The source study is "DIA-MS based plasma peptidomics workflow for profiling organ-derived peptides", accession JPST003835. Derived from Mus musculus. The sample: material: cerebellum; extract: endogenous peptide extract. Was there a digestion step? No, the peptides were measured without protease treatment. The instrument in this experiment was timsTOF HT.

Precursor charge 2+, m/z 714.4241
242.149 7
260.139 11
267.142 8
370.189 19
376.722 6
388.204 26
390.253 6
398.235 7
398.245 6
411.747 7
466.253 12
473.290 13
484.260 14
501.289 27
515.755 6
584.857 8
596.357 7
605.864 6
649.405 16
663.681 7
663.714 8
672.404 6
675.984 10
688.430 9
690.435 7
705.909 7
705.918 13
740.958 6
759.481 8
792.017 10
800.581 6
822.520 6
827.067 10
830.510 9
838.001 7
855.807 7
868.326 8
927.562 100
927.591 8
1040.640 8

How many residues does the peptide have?
13 residues long.

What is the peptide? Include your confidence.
{"MKQLPAATVRLLS": "high"}

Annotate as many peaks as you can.
688.430 is y6 | 759.481 is y7 | 830.510 is y8 | 927.562 is y9 | 1040.640 is y10 | 584.857 is y11(2+) | 260.139 is b2 | 388.204 is b3 | 501.289 is b4 | 370.189 is b3-H2O | 484.260 is b4-NH3 | 596.357 is b11-H2O(2+) | 473.290 is a4 | 705.909 is parent-NH3(2+) | 242.149 is int(QL)

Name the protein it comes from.
PMS1 homolog 1, mismatch repair system component (Pms1, Q8K119), residues 1 to 13.

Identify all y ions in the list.
y6, y7, y8, y9, y10 and y11.

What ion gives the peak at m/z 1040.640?
Peak m/z 1040.640 -> y10: the last 10 residues (LPAATVRLLS), charge 1+.

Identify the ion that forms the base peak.
At m/z 927.562: y9, corresponding to the last 9 residues (PAATVRLLS), charge 1+.